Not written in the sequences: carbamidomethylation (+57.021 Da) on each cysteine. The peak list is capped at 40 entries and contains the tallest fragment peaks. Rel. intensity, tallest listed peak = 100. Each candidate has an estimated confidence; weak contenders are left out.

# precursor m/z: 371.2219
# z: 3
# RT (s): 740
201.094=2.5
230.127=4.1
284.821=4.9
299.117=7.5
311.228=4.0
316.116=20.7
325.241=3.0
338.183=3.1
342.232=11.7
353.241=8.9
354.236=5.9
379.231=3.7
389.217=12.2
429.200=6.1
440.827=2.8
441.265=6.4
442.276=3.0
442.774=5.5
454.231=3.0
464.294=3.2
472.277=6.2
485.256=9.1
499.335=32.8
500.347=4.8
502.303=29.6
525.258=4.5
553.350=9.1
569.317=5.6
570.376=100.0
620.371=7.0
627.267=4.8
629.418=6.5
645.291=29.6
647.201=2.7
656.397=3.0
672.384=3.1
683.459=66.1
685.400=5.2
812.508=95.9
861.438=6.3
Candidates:
- IDAEIAKPVR | 0.99
Precursor error: +3.7 ppm
Intensity explained: 62%
Backbone bonds with an ion: 5 of 9
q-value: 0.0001
Neutral mass: 1110.644 Da
Stretches of unproven order: I1-D2, K7-R10
Peak annotations: 316.116 internal-DAE, 342.232 y6²⁺, 429.200 b4, 442.276 y8²⁺, 499.335 y4, 553.350 y5-NH3, 570.376 y5, 683.459 y6, 812.508 y7

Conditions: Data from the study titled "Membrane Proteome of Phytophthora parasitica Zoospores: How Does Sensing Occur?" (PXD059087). The sample was taken from Phytophthora nicotianae. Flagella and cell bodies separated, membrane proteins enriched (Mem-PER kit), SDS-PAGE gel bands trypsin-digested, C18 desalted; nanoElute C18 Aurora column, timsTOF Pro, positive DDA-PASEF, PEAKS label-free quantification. Sample details: material: zoospore flagella membrane fraction; time: zoospore stage; medium: V8 liquid medium, then 2% water agar for 7 days, zoospores released in water; extract: membrane-enriched (Mem-PER), SDS-PAGE gel band in-gel tryptic digest. The protease used was trypsin. These spectra were measured on timsTOF Pro.